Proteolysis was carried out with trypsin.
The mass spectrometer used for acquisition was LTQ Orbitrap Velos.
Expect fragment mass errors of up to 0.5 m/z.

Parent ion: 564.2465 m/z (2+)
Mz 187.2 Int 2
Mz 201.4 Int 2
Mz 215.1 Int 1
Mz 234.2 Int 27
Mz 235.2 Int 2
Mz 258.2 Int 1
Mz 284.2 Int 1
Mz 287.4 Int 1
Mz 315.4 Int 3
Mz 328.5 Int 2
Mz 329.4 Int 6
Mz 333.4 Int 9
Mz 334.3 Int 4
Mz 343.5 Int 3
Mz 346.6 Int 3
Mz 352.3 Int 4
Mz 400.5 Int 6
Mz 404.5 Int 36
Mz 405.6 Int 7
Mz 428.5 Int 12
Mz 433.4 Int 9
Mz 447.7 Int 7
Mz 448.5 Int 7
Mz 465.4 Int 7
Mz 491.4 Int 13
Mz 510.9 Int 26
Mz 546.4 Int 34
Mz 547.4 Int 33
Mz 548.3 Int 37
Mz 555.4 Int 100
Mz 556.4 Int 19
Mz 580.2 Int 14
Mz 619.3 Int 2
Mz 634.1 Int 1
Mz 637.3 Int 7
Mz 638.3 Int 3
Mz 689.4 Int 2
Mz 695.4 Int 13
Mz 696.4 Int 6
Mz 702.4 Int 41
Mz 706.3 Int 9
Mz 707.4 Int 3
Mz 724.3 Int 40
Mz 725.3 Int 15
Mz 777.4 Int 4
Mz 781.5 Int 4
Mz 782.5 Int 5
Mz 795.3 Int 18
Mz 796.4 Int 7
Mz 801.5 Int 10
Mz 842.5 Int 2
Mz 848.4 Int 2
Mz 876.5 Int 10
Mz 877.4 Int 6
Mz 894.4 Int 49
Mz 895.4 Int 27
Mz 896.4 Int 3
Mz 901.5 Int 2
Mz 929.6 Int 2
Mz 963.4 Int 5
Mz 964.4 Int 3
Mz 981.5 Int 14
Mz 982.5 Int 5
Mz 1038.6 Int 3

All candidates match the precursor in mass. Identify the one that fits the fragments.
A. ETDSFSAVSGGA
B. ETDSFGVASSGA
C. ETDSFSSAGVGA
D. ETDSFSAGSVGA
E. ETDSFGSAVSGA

Option E.

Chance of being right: 0.99
Annotation: y(3) at 234.2, y(4) at 333.4, y(6) at 491.4, y(7) at 548.3, parent-H2O^2 at 555.4, b(5) at 580.2, b(6)-H2O at 619.3, b(6) at 637.3, b(6) 13C at 638.3, y(8) at 695.4, y(8) 13C at 696.4, b(7)-H2O at 706.3, b(7)-H2O 13C at 707.4, b(7) at 724.3, b(7) 13C at 725.3, b(8)-H2O at 777.4, y(9) at 782.5, b(8) at 795.3, b(8) 13C at 796.4, b(9)-H2O at 876.5, b(9) at 894.4, b(9) 13C at 895.4, b(10)-H2O at 963.4, b(10)-H2O 13C at 964.4, b(10) at 981.5, b(10) 13C at 982.5, b(11) at 1038.6